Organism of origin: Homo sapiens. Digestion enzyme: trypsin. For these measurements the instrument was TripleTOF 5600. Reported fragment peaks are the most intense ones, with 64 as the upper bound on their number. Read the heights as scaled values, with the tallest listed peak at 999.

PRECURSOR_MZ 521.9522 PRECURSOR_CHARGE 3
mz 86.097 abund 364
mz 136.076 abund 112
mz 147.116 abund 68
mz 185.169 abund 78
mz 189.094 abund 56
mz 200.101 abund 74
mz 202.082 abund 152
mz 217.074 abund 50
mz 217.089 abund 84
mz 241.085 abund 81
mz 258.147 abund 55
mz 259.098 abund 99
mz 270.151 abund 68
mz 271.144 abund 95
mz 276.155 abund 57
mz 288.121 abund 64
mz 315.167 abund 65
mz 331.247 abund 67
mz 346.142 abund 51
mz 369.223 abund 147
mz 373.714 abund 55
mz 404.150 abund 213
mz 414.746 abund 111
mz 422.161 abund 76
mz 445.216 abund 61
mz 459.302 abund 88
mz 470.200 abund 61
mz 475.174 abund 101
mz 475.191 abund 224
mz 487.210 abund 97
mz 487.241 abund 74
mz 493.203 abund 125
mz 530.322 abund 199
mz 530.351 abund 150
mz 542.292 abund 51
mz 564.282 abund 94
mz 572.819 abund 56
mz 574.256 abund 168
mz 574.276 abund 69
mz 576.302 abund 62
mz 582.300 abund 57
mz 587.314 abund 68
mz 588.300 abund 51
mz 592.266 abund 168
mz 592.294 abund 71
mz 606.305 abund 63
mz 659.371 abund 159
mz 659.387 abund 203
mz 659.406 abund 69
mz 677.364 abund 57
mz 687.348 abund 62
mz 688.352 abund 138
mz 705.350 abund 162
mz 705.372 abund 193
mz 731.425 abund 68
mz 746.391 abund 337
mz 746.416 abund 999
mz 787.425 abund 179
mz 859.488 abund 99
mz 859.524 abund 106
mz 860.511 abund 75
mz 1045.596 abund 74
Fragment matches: [(147.12, "y1"), (459.30, "y4"), (530.32, "y5"), (659.37, "y6"), (746.42, "y7"), (373.71, "y7(2+)"), (859.49, "y8"), (259.10, "b2"), (422.16, "b3"), (493.20, "b4"), (592.27, "b5"), (705.35, "b6"), (241.09, "b2-H2O"), (404.15, "b3-H2O"), (475.17, "b4-H2O"), (574.26, "b5-H2O"), (687.35, "b6-H2O"), (271.14, "internal AQA"), (288.12, "internal SEA"), (86.10, "imm. L/I"), (136.08, "imm. Y")]
Match: EEYAVLISEAQAIK (prob. 99%)
Formula: C70H114N16O24 | Error: +10.0 ppm | Intensity explained: 48% | Protein match: Cytoplasmic dynein 1 heavy chain 1 (DYNC1H1, Q14204) | Order not fixed by the main ion series: Q11-I13